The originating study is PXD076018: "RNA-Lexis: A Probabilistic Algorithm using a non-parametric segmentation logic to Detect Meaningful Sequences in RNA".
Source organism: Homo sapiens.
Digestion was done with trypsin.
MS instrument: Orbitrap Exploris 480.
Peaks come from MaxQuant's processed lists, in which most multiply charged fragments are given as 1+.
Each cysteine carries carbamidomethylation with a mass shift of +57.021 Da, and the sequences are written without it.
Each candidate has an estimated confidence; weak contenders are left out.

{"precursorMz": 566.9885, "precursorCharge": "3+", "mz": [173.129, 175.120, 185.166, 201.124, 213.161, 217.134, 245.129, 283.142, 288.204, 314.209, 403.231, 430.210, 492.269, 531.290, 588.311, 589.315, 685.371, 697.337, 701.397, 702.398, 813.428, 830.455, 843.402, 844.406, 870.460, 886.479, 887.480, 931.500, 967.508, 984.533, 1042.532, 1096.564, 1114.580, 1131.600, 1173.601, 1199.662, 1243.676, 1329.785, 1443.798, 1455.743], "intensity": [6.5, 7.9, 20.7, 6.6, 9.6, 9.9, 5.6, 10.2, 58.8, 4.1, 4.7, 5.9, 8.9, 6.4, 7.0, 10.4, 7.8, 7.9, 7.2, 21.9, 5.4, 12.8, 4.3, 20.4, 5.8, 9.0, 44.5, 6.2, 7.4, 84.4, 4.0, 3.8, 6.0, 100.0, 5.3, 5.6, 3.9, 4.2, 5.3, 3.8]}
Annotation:
288.20: y2
702.40: y5
185.17: a2
830.46: y6
213.16: b2
175.12: y1
685.37: y5-NH3
531.29: y4
931.50: y7
813.43: y6-NH3
1173.60: y9
314.21: b3
1042.53: y8-NH3
Ranked matches:
* VLTVINQTQK[+43.0058]ENLR: 90%
Modifications: carbamylation on K10
Calculated mass: 1697.9424 Da
Explained intensity: 30%
Backbone bonds with an ion: 9 of 13
Organism: Homo sapiens
Measured neutral mass: 1697.944 Da
Order not shown by the fragments: V1-L2, V4-I5, N6-Q7, E11-N12